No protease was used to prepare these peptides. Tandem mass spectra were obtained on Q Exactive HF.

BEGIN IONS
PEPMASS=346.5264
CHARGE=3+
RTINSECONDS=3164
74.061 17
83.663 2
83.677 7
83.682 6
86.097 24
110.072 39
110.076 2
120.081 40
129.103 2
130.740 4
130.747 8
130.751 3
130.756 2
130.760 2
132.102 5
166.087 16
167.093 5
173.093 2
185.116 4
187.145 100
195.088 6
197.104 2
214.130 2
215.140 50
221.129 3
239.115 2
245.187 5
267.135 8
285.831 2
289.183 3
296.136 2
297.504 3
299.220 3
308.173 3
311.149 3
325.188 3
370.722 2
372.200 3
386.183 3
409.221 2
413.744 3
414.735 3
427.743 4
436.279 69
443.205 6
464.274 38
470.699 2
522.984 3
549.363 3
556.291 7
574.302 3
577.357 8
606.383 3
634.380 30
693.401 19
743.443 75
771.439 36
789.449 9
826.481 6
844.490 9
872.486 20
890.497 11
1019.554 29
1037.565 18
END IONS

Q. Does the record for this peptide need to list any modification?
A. No, there is none to report.

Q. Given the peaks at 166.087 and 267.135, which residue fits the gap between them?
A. The two peaks differ by 101.048; this matches threonine (T), residue mass 101.048.

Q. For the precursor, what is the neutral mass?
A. The value is 1036.557 Da, the product of (m/z − 1.00728) and 3.

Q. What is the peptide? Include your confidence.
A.
1. GRLHLGHTF | 0.99

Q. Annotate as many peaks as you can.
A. immonium T = 74.061; immonium L/I = 86.097; immonium H = 110.072; immonium F = 120.081; y1 = 166.087; b2-NH3 = 197.104; b2 = 214.130; y2 = 267.135; b5 2+ = 289.183; int(GHT) = 296.136; a3 = 299.220; int(HLG) = 308.173; y3-H2O = 386.183; int(LGHT) = 409.221; b8-H2O 2+ = 427.743; a4 = 436.279; y4-H2O = 443.205; b4 = 464.274; a5 = 549.363; y5-H2O = 556.291; y5 = 574.302; b5 = 577.357; a6 = 606.383; b6 = 634.380; a7 = 743.443; b7 = 771.439; a8 = 844.490; b8 = 872.486; precursor = 1037.565